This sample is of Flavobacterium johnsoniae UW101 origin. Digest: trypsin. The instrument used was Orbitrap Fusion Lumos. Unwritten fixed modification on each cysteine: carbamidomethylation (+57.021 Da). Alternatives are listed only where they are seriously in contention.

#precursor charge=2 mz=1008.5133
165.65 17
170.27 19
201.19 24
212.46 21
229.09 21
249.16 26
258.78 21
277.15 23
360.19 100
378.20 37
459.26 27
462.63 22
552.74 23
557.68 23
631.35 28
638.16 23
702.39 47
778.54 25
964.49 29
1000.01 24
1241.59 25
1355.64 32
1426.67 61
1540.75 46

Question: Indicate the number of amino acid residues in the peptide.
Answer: Residues: 17.

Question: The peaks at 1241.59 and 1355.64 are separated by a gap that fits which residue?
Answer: The residue matching the gap of 114.05 is asparagine (N), residue mass 114.04.

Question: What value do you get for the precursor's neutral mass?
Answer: Take the m/z, subtract 1.00728, multiply what remains by 2, and you get 2015.012 Da.

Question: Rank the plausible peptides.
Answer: LYTVLANNYFDANQNKK, probability 0.99

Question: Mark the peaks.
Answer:
229.09  NN internal
249.16  a2+
277.15  b2+
360.19  b3-H2O+
378.20  b3+
459.26  b4-H2O+
631.35  y5+
702.39  y6+
964.49  y8+
1000.01  parent-NH3++
1241.59  y10+
1355.64  y11+
1426.67  y12+

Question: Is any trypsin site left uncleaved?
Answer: Yes, 1; the enzyme did not cut after K16.

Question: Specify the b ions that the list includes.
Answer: b2 and b3.

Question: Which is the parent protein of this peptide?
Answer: Uncharacterized protein (Fjoh_2059, A5FI83), residues 2238 to 2254.

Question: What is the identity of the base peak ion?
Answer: m/z 360.19 is b3-H2O+: the first 3 residues (LYT), charge 1+ after loss of water.